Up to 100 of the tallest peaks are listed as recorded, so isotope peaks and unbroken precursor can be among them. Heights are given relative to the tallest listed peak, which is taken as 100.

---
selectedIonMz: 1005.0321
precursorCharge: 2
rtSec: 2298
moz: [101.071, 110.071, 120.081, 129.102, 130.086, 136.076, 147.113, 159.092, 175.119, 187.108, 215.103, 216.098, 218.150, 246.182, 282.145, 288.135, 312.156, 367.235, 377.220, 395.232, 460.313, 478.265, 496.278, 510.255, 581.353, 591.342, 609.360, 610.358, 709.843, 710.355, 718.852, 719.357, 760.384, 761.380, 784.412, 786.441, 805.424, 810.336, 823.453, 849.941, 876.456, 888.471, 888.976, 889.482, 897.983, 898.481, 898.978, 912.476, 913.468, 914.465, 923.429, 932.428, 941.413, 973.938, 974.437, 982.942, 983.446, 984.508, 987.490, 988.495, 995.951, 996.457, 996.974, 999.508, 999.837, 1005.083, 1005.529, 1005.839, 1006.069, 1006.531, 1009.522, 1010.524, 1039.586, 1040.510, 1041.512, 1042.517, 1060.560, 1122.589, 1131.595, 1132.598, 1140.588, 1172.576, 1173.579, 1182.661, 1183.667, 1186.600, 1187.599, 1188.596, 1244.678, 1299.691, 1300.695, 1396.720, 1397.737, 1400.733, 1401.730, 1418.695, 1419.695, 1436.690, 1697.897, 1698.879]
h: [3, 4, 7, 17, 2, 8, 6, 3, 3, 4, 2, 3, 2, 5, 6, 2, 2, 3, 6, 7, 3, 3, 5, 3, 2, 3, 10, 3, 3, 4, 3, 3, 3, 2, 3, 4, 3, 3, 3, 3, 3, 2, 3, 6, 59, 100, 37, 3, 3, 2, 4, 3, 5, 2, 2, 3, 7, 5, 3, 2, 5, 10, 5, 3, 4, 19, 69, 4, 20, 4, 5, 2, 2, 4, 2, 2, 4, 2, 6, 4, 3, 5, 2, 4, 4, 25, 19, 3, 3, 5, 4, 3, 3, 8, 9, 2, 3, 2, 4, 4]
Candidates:
#1 DVPPSITLPTSDYYTIVK: almost certain
Modified residues: none
Molecular formula: C93H145N19O30
Theoretical neutral mass: 2008.0405 Da
Precursor mass error: +4.6 ppm
Share of listed intensity explained: 51%
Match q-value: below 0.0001
Protein: Uncharacterized protein (Amuc_0283, B2UMR9)
Position in protein: 5-22
Protein's organism: Akkermansia muciniphila
Order not fixed by the main ion series: D1-V2, P4-I6, P9-D12, T15-I16
Ions assigned: 147.113 = y1 | 246.182 = y2 | 460.313 = y4 | 786.441 = y6 | 1186.600 = y10 | 1299.691 = y11 | 1400.733 = y12 | 1697.897 = y15 | 897.983 = y16^2 | 215.103 = b2 | 312.156 = b3 | 823.453 = b8 | 129.102 = y1-H2O | 130.086 = y1-NH3 | 187.108 = a2 | 282.145 = internal PPS | 395.232 = internal PPSI | 496.278 = internal PPSIT | 609.360 = internal PPSITL | 136.076 = Y immonium | 898.481 = y16^2 isotope | 898.978 = y16^2 2nd isotope | 1187.599 = y10 isotope | 1188.596 = y10 2nd isotope | 1300.695 = y11 isotope | 1401.730 = y12 isotope

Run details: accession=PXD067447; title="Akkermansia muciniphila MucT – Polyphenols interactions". Material from Akkermansia muciniphila ATCC BAA-835 was analysed. Sample details: strain: MucT (ATCC BAA-835); material: cells; medium: basal medium; treatment: vehicle control; time: 21 h. Proteins were digested with trypsin. MS2 spectra: HCD, acquired on Orbitrap Exploris 480.